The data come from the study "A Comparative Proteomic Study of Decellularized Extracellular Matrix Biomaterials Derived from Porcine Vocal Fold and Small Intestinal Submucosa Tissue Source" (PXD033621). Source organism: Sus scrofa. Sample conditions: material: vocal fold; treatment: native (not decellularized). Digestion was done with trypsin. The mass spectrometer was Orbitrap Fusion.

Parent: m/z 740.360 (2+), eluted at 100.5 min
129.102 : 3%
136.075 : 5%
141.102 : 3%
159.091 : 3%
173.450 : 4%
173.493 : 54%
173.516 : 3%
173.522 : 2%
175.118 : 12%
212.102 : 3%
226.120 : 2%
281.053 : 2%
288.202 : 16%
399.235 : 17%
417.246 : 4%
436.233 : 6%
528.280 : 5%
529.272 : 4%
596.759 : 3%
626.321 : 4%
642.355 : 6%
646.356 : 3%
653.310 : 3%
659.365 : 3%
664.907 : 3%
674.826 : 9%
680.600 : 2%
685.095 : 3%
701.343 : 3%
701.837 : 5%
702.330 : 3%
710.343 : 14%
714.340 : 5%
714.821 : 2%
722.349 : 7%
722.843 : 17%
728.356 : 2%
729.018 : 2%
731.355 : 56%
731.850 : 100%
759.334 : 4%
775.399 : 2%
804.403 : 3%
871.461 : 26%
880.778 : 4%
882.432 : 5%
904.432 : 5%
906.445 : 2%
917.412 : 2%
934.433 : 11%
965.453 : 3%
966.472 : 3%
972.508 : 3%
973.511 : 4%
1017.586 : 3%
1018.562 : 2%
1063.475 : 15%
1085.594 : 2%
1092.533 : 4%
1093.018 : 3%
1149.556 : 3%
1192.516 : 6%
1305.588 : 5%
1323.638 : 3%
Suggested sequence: NNLLQAELEELR + a calcium ion in place of two protons (+37.947 Da) (site open)
Certainty: uncertain, 45%
Not ruled out: another sequence or form - uncertain, 55%
Interpreted peaks:
129.102 : 3% "unknown"
136.075 : 5% "unknown"
141.102 : 3% "unknown"
159.091 : 3% "unknown"
173.450 : 4% "unknown"
173.493 : 54% "unknown"
173.516 : 3% "unknown"
173.522 : 2% "unknown"
175.118 : 12% "y1"
212.102 : 3% "unknown"
226.120 : 2% "unknown"
281.053 : 2% "unknown"
288.202 : 16% "y2"
399.235 : 17% "y3-H2O"
417.246 : 4% "y3"
436.233 : 6% "unknown"
528.280 : 5% "y4-H2O"
529.272 : 4% "unknown"
596.759 : 3% "unknown"
626.321 : 4% "y10++"
642.355 : 6% "y5-NH3"
646.356 : 3% "unknown"
653.310 : 3% "unknown"
659.365 : 3% "y5"
664.907 : 3% "unknown"
674.826 : 9% "y11-NH3++"
680.600 : 2% "unknown"
685.095 : 3% "unknown"
701.343 : 3% "unknown"
701.837 : 5% "unknown"
702.330 : 3% "unknown"
710.343 : 14% "unknown"
714.340 : 5% "unknown"
714.821 : 2% "unknown"
722.349 : 7% "unknown"
722.843 : 17% "unknown"
728.356 : 2% "unknown"
729.018 : 2% "unknown"
731.355 : 56% "precursor-H2O++"
731.850 : 100% "precursor-NH3++"
759.334 : 4% "unknown"
775.399 : 2% "unknown"
804.403 : 3% "unknown"
871.461 : 26% "unknown"
880.778 : 4% "unknown"
882.432 : 5% "unknown"
904.432 : 5% "unknown"
906.445 : 2% "unknown"
917.412 : 2% "b8-NH3"
934.433 : 11% "b8"
965.453 : 3% "unknown"
966.472 : 3% "unknown"
972.508 : 3% "unknown"
973.511 : 4% "unknown"
1017.586 : 3% "unknown"
1018.562 : 2% "unknown"
1063.475 : 15% "b9"
1085.594 : 2% "unknown"
1092.533 : 4% "unknown"
1093.018 : 3% "unknown"
1149.556 : 3% "unknown"
1192.516 : 6% "b10"
1305.588 : 5% "b11"
1323.638 : 3% "unknown"